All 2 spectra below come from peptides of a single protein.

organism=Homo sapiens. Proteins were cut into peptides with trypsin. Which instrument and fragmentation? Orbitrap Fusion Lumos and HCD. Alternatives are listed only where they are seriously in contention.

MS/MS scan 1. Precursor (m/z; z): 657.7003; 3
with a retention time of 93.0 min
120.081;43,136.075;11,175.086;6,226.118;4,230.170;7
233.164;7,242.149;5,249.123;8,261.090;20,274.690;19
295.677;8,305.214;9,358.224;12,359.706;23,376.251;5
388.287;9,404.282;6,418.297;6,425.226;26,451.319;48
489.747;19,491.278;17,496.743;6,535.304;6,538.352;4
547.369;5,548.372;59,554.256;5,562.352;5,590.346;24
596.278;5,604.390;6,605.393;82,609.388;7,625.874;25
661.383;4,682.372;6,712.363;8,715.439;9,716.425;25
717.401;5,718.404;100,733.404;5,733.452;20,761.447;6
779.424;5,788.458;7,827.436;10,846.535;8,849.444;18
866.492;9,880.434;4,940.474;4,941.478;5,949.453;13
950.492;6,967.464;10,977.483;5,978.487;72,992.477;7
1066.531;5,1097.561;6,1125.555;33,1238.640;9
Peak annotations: 718.404 b4, 605.393 y3, 978.487 b6, 548.372 y2, 451.319 y1, 120.081 imm. F, 1125.555 b7, 716.425 y4-NH3, 590.346 b3, 733.452 y4, 261.090 int(ME), 274.690 y2++, 849.444 b5, 491.278 b2, 305.214 tag ion, 715.439 y4-H2O, 1238.640 b8, 846.535 y5, 1097.561 a7, 682.372 y9-H2O++, 950.492 a6, 242.149 int(IQ), 562.352 a3, 376.251 b1
Peptide: (tmtpro)-ADVQMEFIQGPK(tmtpro) [0.99]

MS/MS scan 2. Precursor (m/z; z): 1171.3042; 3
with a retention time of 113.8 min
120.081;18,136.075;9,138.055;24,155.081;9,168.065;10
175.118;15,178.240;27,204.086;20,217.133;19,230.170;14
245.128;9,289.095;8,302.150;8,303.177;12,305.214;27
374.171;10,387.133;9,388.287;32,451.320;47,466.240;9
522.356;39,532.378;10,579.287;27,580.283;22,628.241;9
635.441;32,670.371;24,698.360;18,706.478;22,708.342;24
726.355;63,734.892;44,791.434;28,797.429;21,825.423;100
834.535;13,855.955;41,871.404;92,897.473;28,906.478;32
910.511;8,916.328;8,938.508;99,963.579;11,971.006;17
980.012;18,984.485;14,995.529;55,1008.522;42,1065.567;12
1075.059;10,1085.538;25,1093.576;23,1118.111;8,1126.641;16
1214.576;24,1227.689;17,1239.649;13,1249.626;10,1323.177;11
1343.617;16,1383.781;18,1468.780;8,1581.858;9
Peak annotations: 451.320 y1, 734.892 b8++, 1008.522 b13++, 855.955 b10++, 522.356 y2, 635.441 y3, 906.478 b11++, 791.434 b9++, 897.473 b11-H2O++, 305.214 tag ion, 670.371 b7++, 1093.576 b15++, 706.478 y4, 120.081 imm. F, 1383.781 y10, 980.012 b12++, 971.006 b12-H2O++, 1227.689 y8, 1126.641 y7, 834.535 y5, 963.579 y6, 1581.858 b9, 136.075 imm. Y, 1468.780 b8
Peptide: (tmtpro)-K(tmtpro)TEEAGDEIETFGLGVTYEQALAK(tmtpro) [0.99]

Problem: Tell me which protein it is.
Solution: Microtubule-associated protein 2 (MAP2, P11137).